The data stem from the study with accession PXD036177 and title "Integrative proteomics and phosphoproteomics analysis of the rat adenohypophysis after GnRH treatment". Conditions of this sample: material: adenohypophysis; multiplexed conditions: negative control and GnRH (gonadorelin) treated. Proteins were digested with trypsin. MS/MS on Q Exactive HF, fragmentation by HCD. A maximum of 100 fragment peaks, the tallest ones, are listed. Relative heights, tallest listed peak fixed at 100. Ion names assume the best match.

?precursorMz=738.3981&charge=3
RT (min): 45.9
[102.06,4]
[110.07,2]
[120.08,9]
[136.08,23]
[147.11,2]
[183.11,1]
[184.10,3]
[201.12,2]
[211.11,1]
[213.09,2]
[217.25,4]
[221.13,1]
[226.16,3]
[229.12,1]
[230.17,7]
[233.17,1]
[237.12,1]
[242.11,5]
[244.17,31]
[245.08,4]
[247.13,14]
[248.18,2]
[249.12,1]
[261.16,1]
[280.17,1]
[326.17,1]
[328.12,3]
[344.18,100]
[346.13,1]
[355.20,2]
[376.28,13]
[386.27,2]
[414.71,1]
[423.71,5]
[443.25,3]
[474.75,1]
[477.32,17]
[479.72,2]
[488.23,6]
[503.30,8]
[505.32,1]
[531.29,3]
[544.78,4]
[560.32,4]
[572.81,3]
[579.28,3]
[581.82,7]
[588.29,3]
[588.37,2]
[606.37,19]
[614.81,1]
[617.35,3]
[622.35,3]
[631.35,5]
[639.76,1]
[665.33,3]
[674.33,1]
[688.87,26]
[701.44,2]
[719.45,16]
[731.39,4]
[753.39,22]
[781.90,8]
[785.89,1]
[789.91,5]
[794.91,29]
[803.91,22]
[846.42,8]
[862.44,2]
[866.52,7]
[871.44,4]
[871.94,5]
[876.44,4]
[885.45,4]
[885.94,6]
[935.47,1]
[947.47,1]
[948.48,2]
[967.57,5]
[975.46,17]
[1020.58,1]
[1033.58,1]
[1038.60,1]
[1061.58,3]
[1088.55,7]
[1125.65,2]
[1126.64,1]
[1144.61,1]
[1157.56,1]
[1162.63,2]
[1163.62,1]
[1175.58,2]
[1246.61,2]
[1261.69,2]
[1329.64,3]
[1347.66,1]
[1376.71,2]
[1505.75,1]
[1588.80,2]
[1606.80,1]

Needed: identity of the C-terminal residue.
K, lysine.

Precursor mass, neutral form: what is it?
(m/z − 1.00728) × 3 = 2212.172 Da.

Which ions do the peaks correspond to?
102.06: imm. E, 120.08: imm. F, 230.17: intact tag, 326.17: internal LET-H2O, 344.18: internal LET, 376.28: y1, 477.32: y2, 503.30: b3, 560.32: b4, 606.37: y3, 617.35: b5, 701.44: y4-H2O, 719.45: y4, 731.39: b6, 789.91: y12-H2O^2, 846.42: b7, 866.52: y5, 947.47: a8, 967.57: y6, 975.46: b8, 1038.60: y7, 1088.55: b9, 1125.65: y8, 1157.56: b10-H2O, 1175.58: b10, 1246.61: b11, 1329.64: b12-H2O, 1347.66: b12

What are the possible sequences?
[TMT6plex]-SSVGGNDELSATFLETK[TMT6plex] [0.99]